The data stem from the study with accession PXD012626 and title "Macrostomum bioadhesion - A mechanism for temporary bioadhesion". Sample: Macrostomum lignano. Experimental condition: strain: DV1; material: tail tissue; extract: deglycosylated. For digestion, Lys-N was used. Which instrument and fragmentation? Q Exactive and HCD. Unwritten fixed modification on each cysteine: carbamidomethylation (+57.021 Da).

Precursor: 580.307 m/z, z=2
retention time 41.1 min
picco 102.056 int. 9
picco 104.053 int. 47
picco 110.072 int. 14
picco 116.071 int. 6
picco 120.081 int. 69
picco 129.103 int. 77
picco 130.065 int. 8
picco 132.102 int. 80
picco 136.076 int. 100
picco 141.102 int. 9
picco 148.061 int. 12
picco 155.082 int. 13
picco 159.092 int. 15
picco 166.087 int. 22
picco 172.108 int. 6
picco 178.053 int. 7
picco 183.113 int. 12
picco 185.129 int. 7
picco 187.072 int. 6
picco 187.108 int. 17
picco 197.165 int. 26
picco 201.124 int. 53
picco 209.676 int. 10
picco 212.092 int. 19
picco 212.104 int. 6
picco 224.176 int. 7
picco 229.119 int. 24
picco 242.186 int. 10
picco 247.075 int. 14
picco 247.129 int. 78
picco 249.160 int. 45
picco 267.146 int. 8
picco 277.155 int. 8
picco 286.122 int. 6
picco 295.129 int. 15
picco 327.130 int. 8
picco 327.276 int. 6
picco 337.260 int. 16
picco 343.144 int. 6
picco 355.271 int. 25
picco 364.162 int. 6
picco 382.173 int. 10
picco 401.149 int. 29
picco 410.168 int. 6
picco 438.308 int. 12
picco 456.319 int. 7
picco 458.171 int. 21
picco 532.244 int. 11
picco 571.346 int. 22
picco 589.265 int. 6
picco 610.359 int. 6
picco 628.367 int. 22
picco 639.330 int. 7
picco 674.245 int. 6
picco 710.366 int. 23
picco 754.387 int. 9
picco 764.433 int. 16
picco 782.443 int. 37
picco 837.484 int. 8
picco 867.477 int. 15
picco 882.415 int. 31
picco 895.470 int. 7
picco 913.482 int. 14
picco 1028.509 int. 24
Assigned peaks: y1 +L at 132.102, y2 +D at 247.129, y5 +PGM at 532.244, y6 +G at 589.265, b2 +KL at 242.186, b3 +L at 355.271, b4 +T at 456.319, b5 +D at 571.346, b6 +G at 628.367, b8 +PG at 782.443, b9 +M at 913.482, b10 +D at 1028.509, y2-H2O at 229.119, b2-H2O at 224.176, b3-H2O at 337.260, b4-H2O at 438.308, b6-H2O at 610.359, b8-H2O at 764.433, b9-H2O at 895.470, a3 at 327.276, int GPG at 212.104, int PGM at 286.122, int DGPG at 327.130, int GPGM at 343.144, int PGMD at 401.149, imm M at 104.053
Peptide: KLLTDGPGMDL, 0.99
Chemical formula: C50H86N12O17S
Theoretical neutral mass: 1158.5955 Da
Stretches of unproven order: K1-L2, P7-G8